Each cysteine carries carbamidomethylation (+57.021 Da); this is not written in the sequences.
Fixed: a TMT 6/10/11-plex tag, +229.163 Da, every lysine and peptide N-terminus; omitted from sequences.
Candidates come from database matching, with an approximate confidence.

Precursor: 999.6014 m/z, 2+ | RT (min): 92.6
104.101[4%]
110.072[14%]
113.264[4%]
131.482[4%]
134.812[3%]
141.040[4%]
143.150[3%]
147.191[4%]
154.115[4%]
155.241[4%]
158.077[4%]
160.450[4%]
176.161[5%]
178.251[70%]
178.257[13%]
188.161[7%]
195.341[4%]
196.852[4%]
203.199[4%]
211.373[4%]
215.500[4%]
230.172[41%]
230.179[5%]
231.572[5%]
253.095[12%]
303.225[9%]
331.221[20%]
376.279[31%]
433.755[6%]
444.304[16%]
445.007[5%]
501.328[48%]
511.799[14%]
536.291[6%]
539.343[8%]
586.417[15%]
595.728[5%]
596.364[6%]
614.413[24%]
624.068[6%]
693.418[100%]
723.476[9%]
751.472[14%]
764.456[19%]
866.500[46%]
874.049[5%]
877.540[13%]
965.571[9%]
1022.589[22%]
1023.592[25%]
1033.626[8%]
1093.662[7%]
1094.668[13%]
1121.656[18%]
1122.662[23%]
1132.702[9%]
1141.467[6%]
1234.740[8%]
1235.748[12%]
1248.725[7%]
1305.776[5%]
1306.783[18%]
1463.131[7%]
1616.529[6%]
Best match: TLGLHDVGVLAPGYK
Chance of being right: 0.99
PTMs: only the fixed ones | Error: +8.4 ppm | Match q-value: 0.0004 | Neutral mass: 1997.188 Da | Order taken from the database: none
Peak annotations: imm(H) 110.072, cleaved tag 230.172, internal HD 253.095, a1 303.225, b1 331.221, y1 376.279, b2 444.304, b3 501.328, b8++ 511.799, y2 539.343, a4 586.417, y3 596.364, b4 614.413, y4 693.418, a5 723.476, b5 751.472, y5 764.456, b6 866.500, y6 877.540, b7 965.571, b8 1022.589, b8 isotope 1023.592, y8 1033.626, a9 1093.662, b9 1121.656, b9 isotope 1122.662, y9 1132.702, b10 1234.740, b10 isotope 1235.748, b11 1305.776

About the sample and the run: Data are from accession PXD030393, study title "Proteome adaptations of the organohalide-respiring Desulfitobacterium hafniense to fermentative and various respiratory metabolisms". The material is from Desulfitobacterium hafniense DCB-2. Conditions of this sample: strain: DCB-2; material: cells; extract: OFF-Gel peptide fraction; fraction: 09. The proteins underwent trypsin digestion. Fragmentation was carried out by HCD, with Orbitrap Fusion Lumos as the instrument.